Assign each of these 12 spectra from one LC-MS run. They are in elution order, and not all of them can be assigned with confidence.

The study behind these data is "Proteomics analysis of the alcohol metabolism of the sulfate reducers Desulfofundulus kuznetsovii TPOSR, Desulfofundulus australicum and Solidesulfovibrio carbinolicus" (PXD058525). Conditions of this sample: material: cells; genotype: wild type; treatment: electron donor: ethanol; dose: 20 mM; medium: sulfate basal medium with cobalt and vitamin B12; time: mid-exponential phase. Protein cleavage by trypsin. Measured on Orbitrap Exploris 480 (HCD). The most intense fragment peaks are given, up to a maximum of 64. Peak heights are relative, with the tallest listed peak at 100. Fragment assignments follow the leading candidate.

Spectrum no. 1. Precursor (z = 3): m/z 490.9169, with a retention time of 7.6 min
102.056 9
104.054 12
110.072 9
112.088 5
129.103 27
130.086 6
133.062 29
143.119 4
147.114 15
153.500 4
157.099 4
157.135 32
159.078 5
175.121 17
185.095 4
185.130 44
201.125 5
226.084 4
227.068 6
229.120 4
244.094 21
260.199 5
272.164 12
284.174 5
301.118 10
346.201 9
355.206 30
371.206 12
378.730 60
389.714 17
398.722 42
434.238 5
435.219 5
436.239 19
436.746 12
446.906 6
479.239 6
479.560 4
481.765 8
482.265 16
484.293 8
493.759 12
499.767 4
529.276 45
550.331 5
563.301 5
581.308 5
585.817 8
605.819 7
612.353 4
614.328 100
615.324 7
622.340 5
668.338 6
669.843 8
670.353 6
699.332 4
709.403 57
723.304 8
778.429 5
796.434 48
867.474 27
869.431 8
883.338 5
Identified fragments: 175.121 [y1 +R] | 378.730 [y6^2+] | 436.239 [y7^2+ +D] | 493.759 [y8^2+ +D] | 529.276 [y9^2+ +A] | 585.817 [y10^2+ +L] | 614.328 [y11^2+ +G] | 244.094 [b2 +DQ] | 301.118 [b3 +G] | 605.819 [y11-NH3^2+] | 669.843 [y12-NH3^2+] | 226.084 [b2-H2O] | 227.068 [b2-NH3] | 102.056 [imm. E] | 112.088 [imm. R-NH3]
ID: DQGLADDPERAKR - firm
Chemical formula: C59H99N21O23; Intensity explained: 35%; Cleavages seen: 7 of 12; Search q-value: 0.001; Protein: TlyA family rRNA (Cytidine-2'-O)-methyltransferase (C3Y92_12480, A0A4P6HMP9)
Further peaks fit a co-eluting peptide: IASPQISHK (2+, m/z 490.78): 147.114 [y1] | 185.130 [b2] | 272.164 [b3] | 284.174 [y2] | 371.206 [y3] | 484.293 [y4] | 612.353 [y5] | 709.403 [y6] | 796.434 [y7] | 867.474 [y8]

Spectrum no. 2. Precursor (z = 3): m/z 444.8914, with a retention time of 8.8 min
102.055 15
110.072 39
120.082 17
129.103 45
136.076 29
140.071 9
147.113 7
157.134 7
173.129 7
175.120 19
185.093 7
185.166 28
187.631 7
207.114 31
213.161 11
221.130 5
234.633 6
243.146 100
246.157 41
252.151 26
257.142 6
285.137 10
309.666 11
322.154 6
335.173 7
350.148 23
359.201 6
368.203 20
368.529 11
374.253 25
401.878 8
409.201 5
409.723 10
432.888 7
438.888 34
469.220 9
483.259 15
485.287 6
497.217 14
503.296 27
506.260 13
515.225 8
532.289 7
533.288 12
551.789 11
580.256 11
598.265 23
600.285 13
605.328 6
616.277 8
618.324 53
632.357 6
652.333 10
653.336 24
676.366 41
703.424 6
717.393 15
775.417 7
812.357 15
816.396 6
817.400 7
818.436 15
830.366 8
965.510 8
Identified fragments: 175.120 [y1 +R] | 246.157 [y2 +A] | 374.253 [y3 +K] | 187.631 [y3^2+] | 503.296 [y4 +E] | 252.151 [y4^2+] | 618.324 [y5 +D] | 309.666 [y5^2+] | 717.393 [y6 +V] | 359.201 [y6^2+] | 818.436 [y7 +T] | 409.723 [y7^2+] | 965.510 [y8 +F] | 483.259 [y8^2+] | 551.789 [y9^2+ +H] | 401.878 [y10^3+ +T] | 515.225 [b4] | 616.277 [b5 +T] | 830.366 [b7 +VD] | 485.287 [y4-H2O] | 243.146 [y4-H2O^2+] | 350.148 [b3-H2O] | 497.217 [b4-H2O] | 598.265 [b5-H2O] | 812.357 [b7-H2O] | 102.055 [a1] | 438.888 [parent-H2O^3+] | 257.142 [internal HF-CO] | 285.137 [internal HF] | 110.072 [imm. H] | 120.082 [imm. F]
ID: ETHFTVDEKAR - firm
Chemical formula: C57H89N17O20; Intensity explained: 60%; Cleavages seen: 10 of 10; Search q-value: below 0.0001; Protein: Protein translocase subunit SecA (secA, A0A4P6HRF0)

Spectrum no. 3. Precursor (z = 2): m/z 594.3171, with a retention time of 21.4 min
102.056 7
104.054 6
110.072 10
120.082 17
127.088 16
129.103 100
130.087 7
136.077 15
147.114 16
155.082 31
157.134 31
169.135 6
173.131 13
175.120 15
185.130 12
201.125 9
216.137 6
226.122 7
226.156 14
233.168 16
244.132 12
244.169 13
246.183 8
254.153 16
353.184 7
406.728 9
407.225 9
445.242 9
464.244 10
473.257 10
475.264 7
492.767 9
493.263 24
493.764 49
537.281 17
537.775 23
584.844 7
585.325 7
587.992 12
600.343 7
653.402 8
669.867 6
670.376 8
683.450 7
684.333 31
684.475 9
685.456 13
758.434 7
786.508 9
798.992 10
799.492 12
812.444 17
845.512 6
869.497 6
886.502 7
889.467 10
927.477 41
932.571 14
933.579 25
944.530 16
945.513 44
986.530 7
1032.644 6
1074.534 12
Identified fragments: 175.120 [y1 +R] | 537.281 [y4 +YQA] | 684.333 [y5 +F] | 812.444 [y6 +K] | 406.728 [y6^2+] | 927.477 [y7 +D] | 464.244 [y7^2+] | 1074.534 [y8 +F] | 537.775 [y8^2+] | 244.132 [b4-NH3^2+] | 233.168 [a2] | 120.082 [imm. F] | 136.077 [imm. Y]
ID: IFDKFYQAR - firm
Chemical formula: C57H82N14O14; Intensity explained: 25%; Cleavages seen: 6 of 8; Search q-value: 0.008; Protein: histidine kinase (C3Y92_04455, A0A4P6HRG1)

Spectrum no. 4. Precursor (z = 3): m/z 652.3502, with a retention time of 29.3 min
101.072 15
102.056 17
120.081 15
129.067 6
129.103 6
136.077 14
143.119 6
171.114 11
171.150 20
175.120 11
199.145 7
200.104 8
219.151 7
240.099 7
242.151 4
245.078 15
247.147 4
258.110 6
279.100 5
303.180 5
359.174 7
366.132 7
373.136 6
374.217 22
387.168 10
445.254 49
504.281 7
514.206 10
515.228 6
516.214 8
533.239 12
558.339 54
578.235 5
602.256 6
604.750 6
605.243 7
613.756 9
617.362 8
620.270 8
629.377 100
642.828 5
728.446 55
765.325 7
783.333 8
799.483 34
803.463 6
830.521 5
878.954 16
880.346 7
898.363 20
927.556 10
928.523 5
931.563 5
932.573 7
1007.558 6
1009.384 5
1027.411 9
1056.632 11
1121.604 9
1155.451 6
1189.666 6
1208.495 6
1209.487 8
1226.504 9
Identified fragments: 175.120 [y1 +R] | 504.281 [y4 +LES] | 617.362 [y5 +I] | 803.463 [y7 +SV] | 1007.558 [y9 +GF] | 1121.604 [y10 +N] | 878.954 [y16^2+] | 199.145 [b2 +VV] | 171.150 [a2] | 102.056 [imm. E] | 120.081 [imm. F] | 136.077 [imm. Y]
ID: VVSDYAAKNGFSVILESR - good
Chemical formula: C87H139N23O28; Intensity explained: 17%; Cleavages seen: 7 of 17; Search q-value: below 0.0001; Protein: Molecular chaperone Skp (C3Y92_03375, A0A4P6HIT8)
Further peaks fit a co-eluting peptide: QAGFESYDEQAVALAAQR (3+, m/z 651.99): 200.104 [b2] | 303.180 [y2] | 374.217 [y3] | 445.254 [y4] | 533.239 [b5] | 558.339 [y5] | 620.270 [b6] | 629.377 [y6] | 728.446 [y7] | 783.333 [b7] | 799.483 [y8] | 898.363 [b8] | 1027.411 [b9] | 1226.504 [b11]

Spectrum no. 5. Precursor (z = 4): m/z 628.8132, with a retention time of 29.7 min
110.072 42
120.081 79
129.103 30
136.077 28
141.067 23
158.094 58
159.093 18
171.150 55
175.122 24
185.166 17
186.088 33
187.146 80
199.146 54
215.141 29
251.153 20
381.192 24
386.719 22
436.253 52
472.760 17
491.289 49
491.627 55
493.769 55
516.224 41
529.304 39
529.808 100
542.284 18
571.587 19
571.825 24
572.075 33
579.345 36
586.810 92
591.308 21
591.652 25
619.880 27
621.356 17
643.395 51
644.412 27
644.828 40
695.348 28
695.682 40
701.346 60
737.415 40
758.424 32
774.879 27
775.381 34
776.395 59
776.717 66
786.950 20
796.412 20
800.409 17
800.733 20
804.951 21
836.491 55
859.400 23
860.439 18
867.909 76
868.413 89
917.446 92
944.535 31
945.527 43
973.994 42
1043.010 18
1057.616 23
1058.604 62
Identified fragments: 175.122 [y1 +R] | 386.719 [y7^2+] | 436.253 [y8^2+ +V] | 493.769 [y9^2+ +D] | 586.810 [y10^2+ +W] | 701.346 [y12^2+ +ND] | 774.879 [y13^2+ +F] | 867.909 [y15^2+ +GE] | 917.446 [y16^2+ +V] | 973.994 [y17^2+ +L] | 695.348 [y18^3+ +H] | 776.395 [y21^3+ +SGV] | 186.088 [b2 +NA] | 542.284 [y4-NH3] | 859.400 [y15-NH3^2+] | 158.094 [a2] | 381.192 [internal SGVH] | 110.072 [imm. H] | 120.081 [imm. F] | 159.093 [imm. W] | 695.682 [y18^3+ iso1] | 775.381 [y13^2+ iso1] | 868.413 [y15^2+ iso1]
ID: NASGVHLVGEFNDWDVAAAPMRR - firm
Chemical formula: C109H166N34O33S; Intensity explained: 43%; Cleavages seen: 12 of 22; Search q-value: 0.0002; Protein: Glycoside hydrolase (C3Y92_03655, A0A4P6HIM4)

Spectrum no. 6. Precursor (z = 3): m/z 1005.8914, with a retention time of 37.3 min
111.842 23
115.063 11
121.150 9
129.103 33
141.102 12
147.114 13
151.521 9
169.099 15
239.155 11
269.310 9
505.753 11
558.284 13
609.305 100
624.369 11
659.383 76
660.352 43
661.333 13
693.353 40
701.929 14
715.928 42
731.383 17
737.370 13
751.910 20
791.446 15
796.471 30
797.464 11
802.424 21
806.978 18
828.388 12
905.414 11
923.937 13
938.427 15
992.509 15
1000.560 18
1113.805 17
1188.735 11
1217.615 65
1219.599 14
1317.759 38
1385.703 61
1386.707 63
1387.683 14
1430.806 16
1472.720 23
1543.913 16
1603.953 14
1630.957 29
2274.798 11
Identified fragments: 147.114 [y1 +K] | 660.352 [y6] | 731.383 [y7 +A] | 802.424 [y8 +A] | 1217.615 [y13] | 609.305 [y13^2+] | 1385.703 [y15 +PA] | 693.353 [y15^2+] | 1472.720 [y16 +S] | 169.099 [b2 +AP] | 796.471 [b8] | 1188.735 [b12] | 1317.759 [b13 +E] | 659.383 [b13^2+] | 715.928 [b14^2+ +I] | 1543.913 [b15 +L] | 1630.957 [b16 +S] | 129.103 [y1-H2O] | 806.978 [b16-H2O^2+] | 141.102 [a2] | 1386.707 [y15 iso1]
ID: APSVLTARPPVVEILSPAPGGGFAAPDMAVK - good
Chemical formula: C137H223N35O39S; Intensity explained: 68%; Cleavages seen: 12 of 30; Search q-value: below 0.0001; Protein: Peptidase C14 caspase domain-containing protein (C3Y92_11990, A0A4V0YQY3)

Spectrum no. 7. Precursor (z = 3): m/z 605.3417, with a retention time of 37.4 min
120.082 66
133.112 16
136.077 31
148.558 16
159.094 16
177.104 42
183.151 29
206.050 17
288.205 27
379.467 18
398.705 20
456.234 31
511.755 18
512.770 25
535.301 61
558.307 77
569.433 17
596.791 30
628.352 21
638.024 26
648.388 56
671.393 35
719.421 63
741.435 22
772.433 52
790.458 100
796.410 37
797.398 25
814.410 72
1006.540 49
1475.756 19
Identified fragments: 535.301 [y4] | 648.388 [y5 +I] | 719.421 [y6 +A] | 790.458 [y7 +A] | 814.410 [b7] | 456.234 [b8^2+ +P] | 512.770 [b9^2+ +L] | 398.705 [b7-H2O^2+] | 1006.540 [b9-H2O] | 120.082 [imm. F]
ID: QRAELESPLAAIVNFR - good
Chemical formula: C80H132N24O24; Intensity explained: 48%; Cleavages seen: 6 of 15; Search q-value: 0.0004; Protein: Aminopeptidase P family protein (C3Y92_10295, A0A4P6HK56)

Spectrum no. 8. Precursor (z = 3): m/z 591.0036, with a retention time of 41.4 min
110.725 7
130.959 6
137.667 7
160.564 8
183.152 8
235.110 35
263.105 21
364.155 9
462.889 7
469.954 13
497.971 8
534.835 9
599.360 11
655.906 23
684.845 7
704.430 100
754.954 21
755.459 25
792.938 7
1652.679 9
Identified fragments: 534.835 [y9^2+] | 599.360 [y10^2+ +E] | 655.906 [y11^2+ +I] | 704.430 [y12^2+ +P] | 469.954 [y12^3+] | 754.954 [y13^2+ +T] | 263.105 [b2 +DF] | 364.155 [b3 +T] | 235.110 [a2] | 755.459 [y13^2+ iso1]
ID: DFTPIEQAIINRVVR - good
Chemical formula: C79H131N23O23; Intensity explained: 79%; Cleavages seen: 5 of 14; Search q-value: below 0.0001; Protein: Flagellar motor switch protein FliM (fliM, A0A4P6HLW0)

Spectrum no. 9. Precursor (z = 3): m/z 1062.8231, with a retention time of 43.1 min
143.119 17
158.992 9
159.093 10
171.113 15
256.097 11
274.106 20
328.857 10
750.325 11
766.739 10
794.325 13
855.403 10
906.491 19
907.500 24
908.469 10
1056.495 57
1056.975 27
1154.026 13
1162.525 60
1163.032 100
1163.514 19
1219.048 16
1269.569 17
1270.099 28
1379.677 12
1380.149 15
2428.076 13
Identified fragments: 794.325 [y6] | 1056.495 [y17^2+] | 1162.525 [y19^2+ +PD] | 1219.048 [y20^2+ +L] | 1269.569 [y21^2+ +T] | 171.113 [b2 +GI] | 750.325 [b7] | 1154.026 [y19-NH3^2+] | 143.119 [a2] | 1163.032 [y19^2+ iso1]
ID: GIEEGYTLPDPIEENIFKMTDEEMEEK - tentative

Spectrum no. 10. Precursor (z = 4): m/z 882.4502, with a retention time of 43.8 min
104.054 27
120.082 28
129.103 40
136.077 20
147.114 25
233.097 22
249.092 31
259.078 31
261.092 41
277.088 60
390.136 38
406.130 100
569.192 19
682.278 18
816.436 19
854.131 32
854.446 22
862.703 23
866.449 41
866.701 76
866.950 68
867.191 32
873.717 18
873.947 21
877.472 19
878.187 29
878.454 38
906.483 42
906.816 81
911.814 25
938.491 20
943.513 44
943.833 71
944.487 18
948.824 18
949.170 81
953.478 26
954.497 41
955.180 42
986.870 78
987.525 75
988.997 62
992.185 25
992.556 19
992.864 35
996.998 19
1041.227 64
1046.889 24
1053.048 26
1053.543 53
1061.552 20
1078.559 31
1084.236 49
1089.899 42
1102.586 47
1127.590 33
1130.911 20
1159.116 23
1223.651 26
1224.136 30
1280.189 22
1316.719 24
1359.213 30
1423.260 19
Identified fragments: 147.114 [y1 +K] | 953.478 [y17^2+] | 988.997 [y18^2+ +A] | 1053.048 [y19^2+ +K] | 1102.586 [y20^2+ +V] | 1159.116 [y21^2+ +I] | 1223.651 [y22^2+ +E] | 1280.189 [y23^2+ +L] | 877.472 [y24^3+ +A] | 1359.213 [y25^2+ +S] | 906.483 [y25^3+] | 1423.260 [y26^2+ +Q] | 949.170 [y26^3+] | 986.870 [y27^3+ +L] | 1041.227 [y28^3+ +Y] | 1084.236 [y29^3+ +E] | 277.088 [b2 +M(+15.99)E] | 406.130 [b3 +E] | 569.192 [b4 +Y] | 682.278 [b5 +L] | 129.103 [y1-H2O] | 944.487 [y17-H2O^2+] | 259.078 [b2-H2O] | 866.449 [b15-H2O^2+] | 249.092 [a2] | 878.187 [parent-NH3^4+] | 233.097 [internal MT] | 104.054 [imm. M] | 136.077 [imm. Y] | 866.950 [b15-H2O^2+ iso1] | 906.816 [y25^3+ iso1] | 1053.543 [y19^2+ iso1]
ID: M(+15.99)EEYLQSALEIVKAQAGSRPMTEEEILSMVK - good
Chemical formula: C151H252N38O52S3; Intensity explained: 55%; Cleavages seen: 14 of 30; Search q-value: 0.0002; Protein: Transcriptional regulator (C3Y92_04725, A0A4P6HHI4)

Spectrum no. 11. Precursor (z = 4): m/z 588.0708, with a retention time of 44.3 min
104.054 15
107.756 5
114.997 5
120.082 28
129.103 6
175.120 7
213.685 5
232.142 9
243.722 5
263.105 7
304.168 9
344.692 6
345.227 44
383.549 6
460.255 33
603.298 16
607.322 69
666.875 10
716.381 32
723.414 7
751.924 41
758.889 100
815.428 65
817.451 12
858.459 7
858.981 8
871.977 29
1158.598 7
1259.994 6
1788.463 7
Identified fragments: 175.120 [y1 +R] | 232.142 [y2 +G] | 345.227 [y3 +L] | 460.255 [y4 +D] | 607.322 [y5 +F] | 304.168 [y5^2+] | 666.875 [y11^2+] | 723.414 [y12^2+ +L] | 751.924 [y13^2+ +G] | 817.451 [y14^2+ +M] | 603.298 [b5] | 716.381 [b6 +L] | 758.889 [b13^2+] | 815.428 [b14^2+ +L] | 871.977 [b15^2+ +I] | 263.105 [internal FD] | 104.054 [imm. M] | 120.082 [imm. F]
ID: MVRTDLMGLVREDLIFDLGR - firm
Chemical formula: C102H173N29O30S2; Intensity explained: 88%; Cleavages seen: 12 of 19; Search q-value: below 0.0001; Protein: Adenylyl-sulfate reductase subunit alpha (aprA, A0A4P6HRV0)

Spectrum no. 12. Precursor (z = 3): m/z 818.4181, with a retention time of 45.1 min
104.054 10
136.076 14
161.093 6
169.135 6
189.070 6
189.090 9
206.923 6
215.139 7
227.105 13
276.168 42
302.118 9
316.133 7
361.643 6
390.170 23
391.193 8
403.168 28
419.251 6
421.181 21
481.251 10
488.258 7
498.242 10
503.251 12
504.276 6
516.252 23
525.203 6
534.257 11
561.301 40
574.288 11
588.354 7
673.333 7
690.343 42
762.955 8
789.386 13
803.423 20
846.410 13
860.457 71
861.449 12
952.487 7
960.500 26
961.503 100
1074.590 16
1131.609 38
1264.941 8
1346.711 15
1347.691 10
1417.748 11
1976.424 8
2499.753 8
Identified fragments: 276.168 [y2 +TR] | 391.193 [y3 +D] | 504.276 [y4 +I] | 561.301 [y5 +G] | 690.343 [y6 +E] | 803.423 [y7 +I] | 860.457 [y8 +G] | 961.503 [y9 +T] | 481.251 [y9^2+] | 1074.590 [y10 +I] | 1131.609 [y11 +G] | 1346.711 [y13 +SQ] | 1417.748 [y14 +A] | 960.500 [y18^2+] | 189.090 [b2 +ST] | 421.181 [b4 +MT] | 534.257 [b5 +L] | 673.333 [y6-NH3] | 302.118 [b3-H2O] | 403.168 [b4-H2O] | 516.252 [b5-H2O] | 161.093 [a2] | 215.139 [internal TL] | 227.105 [internal PE] | 390.170 [internal PEY] | 503.251 [internal LPEY] | 574.288 [internal PEYLA] | 104.054 [imm. M] | 136.076 [imm. Y]
ID: STMTLPEYLASQGITGIEGIDTR - firm
Chemical formula: C105H173N27O38S; Intensity explained: 81%; Cleavages seen: 15 of 22; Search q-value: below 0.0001; Protein: Carbamoyl phosphate synthase small chain (carA, A0A4P6HKM2)